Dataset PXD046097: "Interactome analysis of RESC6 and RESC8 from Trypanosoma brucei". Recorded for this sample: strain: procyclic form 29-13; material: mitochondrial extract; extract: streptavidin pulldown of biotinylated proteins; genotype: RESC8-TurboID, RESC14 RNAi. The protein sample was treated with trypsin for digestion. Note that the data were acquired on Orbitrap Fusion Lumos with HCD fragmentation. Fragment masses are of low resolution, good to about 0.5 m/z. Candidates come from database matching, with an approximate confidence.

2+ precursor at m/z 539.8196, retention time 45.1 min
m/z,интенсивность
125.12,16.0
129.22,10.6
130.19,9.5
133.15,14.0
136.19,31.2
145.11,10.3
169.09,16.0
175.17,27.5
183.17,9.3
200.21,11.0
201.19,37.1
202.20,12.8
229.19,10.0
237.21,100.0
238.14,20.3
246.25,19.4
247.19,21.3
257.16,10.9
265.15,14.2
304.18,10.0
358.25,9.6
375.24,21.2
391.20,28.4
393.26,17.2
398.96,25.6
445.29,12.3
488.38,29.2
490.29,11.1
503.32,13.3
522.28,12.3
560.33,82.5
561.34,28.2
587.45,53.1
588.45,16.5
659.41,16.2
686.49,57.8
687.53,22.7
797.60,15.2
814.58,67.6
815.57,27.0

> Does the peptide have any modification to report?
No, none to report.

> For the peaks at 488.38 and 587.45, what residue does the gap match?
Peak-to-peak difference 99.07; matches valine (V), residue mass 99.07.

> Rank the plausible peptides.
TYQVVLTVR
Reliability: confident

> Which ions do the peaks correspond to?
175.17,y1
488.38,y4
587.45,y5
686.49,y6
814.58,y7
265.15,b2
393.26,b3
358.25,y3-17
247.19,b2-18
237.21,a2
375.24,y3 or b3-18
136.19,Y immonium
588.45,y5 M+1
687.53,y6 M+1
815.57,y7 M+1

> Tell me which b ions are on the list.
b2 and b3.

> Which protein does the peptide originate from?
Trans sialidase, putative (Tb05.29K2.440, Q57VW9), residues 596 to 604.

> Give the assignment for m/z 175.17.
Ion y1 is the peak at m/z 175.17: the last residue (R), charge 1+.

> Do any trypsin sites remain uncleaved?
There are none.